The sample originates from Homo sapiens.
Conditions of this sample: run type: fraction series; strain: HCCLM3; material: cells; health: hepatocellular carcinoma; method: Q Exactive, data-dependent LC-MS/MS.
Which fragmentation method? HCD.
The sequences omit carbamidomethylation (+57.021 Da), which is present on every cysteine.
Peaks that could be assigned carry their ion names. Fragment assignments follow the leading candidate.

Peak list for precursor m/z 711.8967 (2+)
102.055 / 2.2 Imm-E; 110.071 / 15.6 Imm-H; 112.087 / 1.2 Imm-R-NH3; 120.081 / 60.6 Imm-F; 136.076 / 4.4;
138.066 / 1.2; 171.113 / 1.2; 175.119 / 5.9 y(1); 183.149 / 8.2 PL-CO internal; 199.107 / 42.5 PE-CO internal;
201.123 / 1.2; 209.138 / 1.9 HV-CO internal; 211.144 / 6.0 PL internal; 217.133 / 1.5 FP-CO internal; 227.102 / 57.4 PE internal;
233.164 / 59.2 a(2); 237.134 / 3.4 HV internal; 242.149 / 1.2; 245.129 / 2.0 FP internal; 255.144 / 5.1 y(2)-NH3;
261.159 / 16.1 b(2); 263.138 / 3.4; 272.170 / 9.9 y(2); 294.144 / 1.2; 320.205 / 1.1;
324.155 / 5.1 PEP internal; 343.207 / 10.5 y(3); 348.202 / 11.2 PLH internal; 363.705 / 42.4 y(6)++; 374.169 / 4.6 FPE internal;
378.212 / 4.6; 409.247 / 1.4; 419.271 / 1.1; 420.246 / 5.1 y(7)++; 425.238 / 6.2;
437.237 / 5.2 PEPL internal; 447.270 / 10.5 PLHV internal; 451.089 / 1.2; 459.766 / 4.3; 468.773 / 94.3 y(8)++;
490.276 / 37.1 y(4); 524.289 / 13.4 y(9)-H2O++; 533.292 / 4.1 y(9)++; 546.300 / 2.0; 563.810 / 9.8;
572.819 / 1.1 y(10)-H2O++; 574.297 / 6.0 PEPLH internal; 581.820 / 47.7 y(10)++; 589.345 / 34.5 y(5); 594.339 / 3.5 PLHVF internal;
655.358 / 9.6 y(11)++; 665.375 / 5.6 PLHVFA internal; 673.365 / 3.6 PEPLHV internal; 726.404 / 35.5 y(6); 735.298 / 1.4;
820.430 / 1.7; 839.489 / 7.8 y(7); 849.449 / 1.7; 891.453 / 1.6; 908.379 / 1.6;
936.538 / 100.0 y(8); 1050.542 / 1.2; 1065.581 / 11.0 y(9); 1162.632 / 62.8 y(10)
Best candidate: LFPEPLHVFAPR
Estimated probability: 99%
Mods: none
Chemical formula: C70H103N17O15
Calculated monoisotopic mass: 1421.7820 Da
Bond coverage: 11 of 11
Taxon: Homo sapiens
Observed mass: 1421.779 Da
Residues the ladder does not order: none